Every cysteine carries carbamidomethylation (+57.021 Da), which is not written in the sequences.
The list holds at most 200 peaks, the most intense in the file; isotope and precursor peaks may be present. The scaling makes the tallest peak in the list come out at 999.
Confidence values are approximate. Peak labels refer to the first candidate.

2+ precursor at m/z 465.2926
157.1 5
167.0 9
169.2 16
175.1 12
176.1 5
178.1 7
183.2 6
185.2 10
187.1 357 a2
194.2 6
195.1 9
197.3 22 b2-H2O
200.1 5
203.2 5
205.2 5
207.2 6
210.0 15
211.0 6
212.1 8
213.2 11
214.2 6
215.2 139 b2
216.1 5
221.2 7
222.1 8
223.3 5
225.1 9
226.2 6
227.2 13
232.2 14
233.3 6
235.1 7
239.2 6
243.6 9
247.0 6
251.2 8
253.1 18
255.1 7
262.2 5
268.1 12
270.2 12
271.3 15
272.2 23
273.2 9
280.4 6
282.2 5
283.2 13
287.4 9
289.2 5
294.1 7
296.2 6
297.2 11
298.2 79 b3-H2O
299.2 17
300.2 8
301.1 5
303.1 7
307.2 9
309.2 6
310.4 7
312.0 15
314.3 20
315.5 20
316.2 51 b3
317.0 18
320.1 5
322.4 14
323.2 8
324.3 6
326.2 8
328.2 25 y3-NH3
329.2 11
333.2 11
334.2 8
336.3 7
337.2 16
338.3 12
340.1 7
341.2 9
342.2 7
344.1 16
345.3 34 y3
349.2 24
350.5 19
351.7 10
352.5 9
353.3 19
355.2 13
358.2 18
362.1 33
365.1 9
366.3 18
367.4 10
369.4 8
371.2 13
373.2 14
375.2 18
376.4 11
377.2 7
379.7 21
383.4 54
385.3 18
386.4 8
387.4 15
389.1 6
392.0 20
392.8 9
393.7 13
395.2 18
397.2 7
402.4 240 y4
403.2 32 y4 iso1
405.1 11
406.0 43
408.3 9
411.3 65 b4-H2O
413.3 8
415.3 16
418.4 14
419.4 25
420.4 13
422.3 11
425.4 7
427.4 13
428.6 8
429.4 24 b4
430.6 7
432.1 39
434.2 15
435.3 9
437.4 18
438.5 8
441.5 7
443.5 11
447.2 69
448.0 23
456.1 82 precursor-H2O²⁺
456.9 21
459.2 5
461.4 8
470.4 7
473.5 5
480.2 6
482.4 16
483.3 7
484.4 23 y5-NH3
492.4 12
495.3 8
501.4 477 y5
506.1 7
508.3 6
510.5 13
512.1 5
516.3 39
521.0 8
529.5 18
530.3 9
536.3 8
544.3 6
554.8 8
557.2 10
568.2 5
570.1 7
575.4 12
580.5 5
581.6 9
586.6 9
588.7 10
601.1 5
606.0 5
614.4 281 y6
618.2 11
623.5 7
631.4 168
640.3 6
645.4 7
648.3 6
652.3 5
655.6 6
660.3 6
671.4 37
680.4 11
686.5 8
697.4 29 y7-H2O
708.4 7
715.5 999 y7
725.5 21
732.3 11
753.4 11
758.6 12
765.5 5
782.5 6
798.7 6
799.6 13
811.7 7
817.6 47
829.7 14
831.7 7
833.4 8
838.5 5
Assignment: TLTIVGLGR [very high, 99%]
Modifications: none; Molecular formula: C41H76N12O12; Calculated mass: 928.5706 Da; Intensity explained: 56%; Backbone bonds with an ion: 5 of 8; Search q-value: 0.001; Observed mass: 928.571 Da

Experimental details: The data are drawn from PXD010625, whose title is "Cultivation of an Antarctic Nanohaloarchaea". Experimental condition: run type: fraction series; organism: Candidatus Nanohaloarchaeum antarcticus with Halorubrum lacusprofundi (enrichment co-culture); material: cells (whole cell protein extract); extract: SDS-PAGE gel slice, in-gel trypsin digest; fraction: gel slice 175-315 kDa. enzyme=trypsin. The instrument in this experiment was Orbitrap Fusion Lumos. Expect fragment mass errors of up to 0.5 m/z.